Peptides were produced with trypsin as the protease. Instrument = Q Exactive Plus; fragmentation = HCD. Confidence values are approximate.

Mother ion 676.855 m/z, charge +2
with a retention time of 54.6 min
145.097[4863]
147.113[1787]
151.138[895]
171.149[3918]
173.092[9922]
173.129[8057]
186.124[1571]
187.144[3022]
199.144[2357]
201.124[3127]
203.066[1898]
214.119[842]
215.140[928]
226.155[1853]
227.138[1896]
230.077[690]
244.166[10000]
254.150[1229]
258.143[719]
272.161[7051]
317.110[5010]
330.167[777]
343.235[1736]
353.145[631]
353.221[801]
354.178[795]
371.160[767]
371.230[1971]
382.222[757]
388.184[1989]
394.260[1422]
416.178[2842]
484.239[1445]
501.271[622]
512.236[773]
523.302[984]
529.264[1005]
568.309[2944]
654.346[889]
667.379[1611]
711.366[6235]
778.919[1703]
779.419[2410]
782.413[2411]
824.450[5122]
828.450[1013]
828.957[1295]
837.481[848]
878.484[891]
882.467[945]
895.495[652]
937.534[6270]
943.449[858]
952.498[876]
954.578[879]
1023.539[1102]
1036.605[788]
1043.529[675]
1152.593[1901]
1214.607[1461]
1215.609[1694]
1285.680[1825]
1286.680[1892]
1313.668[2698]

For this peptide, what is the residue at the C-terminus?
K (lysine).

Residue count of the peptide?
Peptide length = 13 residues.

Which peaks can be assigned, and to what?
- 937.534: y9
- 711.366: y7
- 824.450: y8
- 317.110: b3
- 416.178: b4
- 388.184: a4
- 203.066: b2
- 394.260: y4
- 529.264: b5
- 523.302: y5
- 151.138: y1
- 654.346: y6
- 1036.605: y10
- 512.236: b5-NH3
- 501.271: a5

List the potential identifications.
  SDNVLLGMEGSVK[+4.0251] [99%]

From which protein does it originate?
Serine/threonine-protein kinase PAK 2 (PAK2, Q13177), residues 371 to 383.

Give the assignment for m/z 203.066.
m/z 203.066 represents b2, namely the first 2 residues (SD), charge 1+.

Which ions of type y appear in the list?
y1, y4, y5, y6, y7, y8, y9 and y10.

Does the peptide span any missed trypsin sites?
No missed sites.